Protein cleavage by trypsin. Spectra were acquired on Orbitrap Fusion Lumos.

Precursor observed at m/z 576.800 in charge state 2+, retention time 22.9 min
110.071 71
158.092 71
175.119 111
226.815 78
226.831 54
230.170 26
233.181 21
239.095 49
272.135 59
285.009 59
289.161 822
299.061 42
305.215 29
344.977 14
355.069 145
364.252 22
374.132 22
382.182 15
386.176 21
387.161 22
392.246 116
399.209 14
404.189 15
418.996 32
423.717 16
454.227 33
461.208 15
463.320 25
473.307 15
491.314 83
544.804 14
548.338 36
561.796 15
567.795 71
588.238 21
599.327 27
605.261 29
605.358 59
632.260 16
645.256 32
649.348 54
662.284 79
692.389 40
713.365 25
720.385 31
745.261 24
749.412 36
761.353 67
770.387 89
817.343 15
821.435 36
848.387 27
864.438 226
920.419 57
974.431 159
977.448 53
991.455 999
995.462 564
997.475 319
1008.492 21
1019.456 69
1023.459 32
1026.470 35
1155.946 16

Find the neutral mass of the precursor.
M = (m/z − 1.00728) × 2 = 1151.585 Da.

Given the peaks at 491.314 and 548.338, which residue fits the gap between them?
The two peaks differ by 57.024; this matches glycine (G), residue mass 57.021.

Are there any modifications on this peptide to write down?
Affirmative: a TMTpro tag on the N-terminus.

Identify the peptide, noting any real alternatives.
(tmtpro)-SVGGSGDGGR (high)

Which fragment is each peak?
y1-NH3 (158.092), y1 (175.119), y3-NH3 (272.135), y3 (289.161), intact tag (305.215), a1 (364.252), y4-H2O (386.176), y4-NH3 (387.161), b1 (392.246), y4 (404.189), y5 (461.208), a2 (463.320), b2-H2O (473.307), b2 (491.314), b3 (548.338), precursor-H2O^2+ (567.795), y7-NH3 (588.238), y7 (605.261), b4 (605.358), y8-NH3 (645.256), y8 (662.284), b5 (692.389), b6 (749.412), y9 (761.353), b7 (864.438)

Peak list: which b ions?
b1, b2, b3, b4, b5, b6 and b7.

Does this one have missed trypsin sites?
Zero.

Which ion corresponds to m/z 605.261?
Ion y7 is the peak at m/z 605.261: the last 7 residues (GSGDGGR), charge 1+.

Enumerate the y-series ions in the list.
y1, y3, y4, y5, y7, y8 and y9.